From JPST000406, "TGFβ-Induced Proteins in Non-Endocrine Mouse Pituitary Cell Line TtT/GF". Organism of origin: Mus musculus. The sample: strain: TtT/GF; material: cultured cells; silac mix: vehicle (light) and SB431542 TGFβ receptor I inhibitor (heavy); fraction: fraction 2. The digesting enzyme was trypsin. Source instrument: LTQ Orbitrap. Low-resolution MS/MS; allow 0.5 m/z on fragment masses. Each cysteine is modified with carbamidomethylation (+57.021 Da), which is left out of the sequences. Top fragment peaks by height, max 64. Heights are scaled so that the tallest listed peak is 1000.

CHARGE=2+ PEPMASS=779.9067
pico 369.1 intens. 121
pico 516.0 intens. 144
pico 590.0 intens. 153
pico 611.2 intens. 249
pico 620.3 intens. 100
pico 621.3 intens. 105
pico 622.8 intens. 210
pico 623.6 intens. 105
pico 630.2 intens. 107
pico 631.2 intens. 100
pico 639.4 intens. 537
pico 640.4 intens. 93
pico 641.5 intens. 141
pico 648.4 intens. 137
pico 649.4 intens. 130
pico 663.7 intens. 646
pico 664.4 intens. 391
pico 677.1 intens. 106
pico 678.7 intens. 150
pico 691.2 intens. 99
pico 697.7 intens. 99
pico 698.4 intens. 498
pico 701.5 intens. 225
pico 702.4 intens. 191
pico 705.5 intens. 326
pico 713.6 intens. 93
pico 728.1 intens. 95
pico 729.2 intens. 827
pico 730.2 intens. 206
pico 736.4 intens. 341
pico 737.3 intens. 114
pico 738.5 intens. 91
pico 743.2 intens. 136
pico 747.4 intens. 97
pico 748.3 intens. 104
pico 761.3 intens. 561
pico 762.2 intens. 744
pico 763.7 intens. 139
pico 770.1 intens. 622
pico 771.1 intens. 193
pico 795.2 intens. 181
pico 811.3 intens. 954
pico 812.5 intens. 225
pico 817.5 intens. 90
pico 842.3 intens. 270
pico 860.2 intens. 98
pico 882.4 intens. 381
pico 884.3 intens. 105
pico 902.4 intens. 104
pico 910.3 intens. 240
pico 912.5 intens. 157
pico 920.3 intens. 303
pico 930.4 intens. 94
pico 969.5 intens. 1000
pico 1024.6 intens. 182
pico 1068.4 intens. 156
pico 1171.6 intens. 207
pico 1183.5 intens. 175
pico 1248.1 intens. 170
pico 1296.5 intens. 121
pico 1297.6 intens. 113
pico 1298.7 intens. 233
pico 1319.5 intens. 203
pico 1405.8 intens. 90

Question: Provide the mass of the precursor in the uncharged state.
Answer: The calculation (m/z − 1.00728) × 2 returns 1557.799 Da.

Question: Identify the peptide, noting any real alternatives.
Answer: IFDDVSSGVSQLASK[+6.0201], 0.99

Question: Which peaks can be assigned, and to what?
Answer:
639.4: y6+
795.2: y8+
882.4: y9+
969.5: y10+
1068.4: y11+
1183.5: y12+
1298.7: y13+
590.0: b5+
677.1: b6+
920.3: b9+
1319.5: b13+
621.3: y6-H2O+
902.4: b9-H2O+
640.4: y6+ 13C

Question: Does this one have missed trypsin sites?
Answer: None were missed.

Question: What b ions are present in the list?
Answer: b5, b6, b9 and b13.

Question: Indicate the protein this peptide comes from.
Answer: ADP-ribosylation factor GTPase-activating protein 1 (Arfgap1, Q9EPJ9), residues 264 to 278.